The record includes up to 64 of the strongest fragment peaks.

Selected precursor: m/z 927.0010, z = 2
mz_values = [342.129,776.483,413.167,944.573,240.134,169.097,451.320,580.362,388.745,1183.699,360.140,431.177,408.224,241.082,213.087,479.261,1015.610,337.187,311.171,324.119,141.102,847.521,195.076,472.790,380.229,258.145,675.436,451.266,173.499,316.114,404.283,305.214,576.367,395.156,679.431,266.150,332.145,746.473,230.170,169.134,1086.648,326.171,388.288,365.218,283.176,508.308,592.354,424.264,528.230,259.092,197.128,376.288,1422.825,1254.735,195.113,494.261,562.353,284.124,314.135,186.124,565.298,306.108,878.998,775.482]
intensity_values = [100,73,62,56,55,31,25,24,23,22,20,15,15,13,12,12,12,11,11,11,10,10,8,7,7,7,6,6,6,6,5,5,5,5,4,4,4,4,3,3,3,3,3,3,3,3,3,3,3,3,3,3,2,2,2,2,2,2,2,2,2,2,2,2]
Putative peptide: (+42.01)-SETAPAAPAAPAPVEK(+304.21)
Conf.: very high, 99%
Other candidates: n/a
Theoretical neutral mass: 1851.9903 Da
Precursor error: -1.5 ppm
Matched intensity: 80%
Backbone bonds with an ion: 14 of 15
Source protein: H1.3 linker histone, cluster member (H4f3, M0R7B4)
Organism: Rattus norvegicus
Observed mass: 1851.987 Da
Peak identities:
451.320  y1
580.362  y2
679.431  y3
776.483  y4
847.521  y5
944.573  y6
1015.610  y7
1086.648  y8
1183.699  y9
592.354  y9(2+)
1254.735  y10
1422.825  y12
259.092  b2
360.140  b3
431.177  b4
528.230  b5
562.353  y2-H2O
241.082  b2-H2O
342.129  b3-H2O
413.167  b4-H2O
332.145  a3
141.102  internal AP-CO
169.097  internal AP
169.134  internal PV-CO
197.128  internal PV
240.134  internal APA
266.150  internal PAP
311.171  internal APAA
326.171  internal PVE
337.187  internal PAAP
365.218  internal PAPV
408.224  internal PAAPA
479.261  internal PAAPAA
494.261  internal PAPVE
305.214  tag ion

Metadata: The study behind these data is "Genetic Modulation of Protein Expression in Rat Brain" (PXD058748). Sample species: Rattus norvegicus. Sample details: material: whole brain. The proteins underwent trypsin digestion. The instrument in this experiment was Orbitrap Fusion; ions were fragmented by HCD.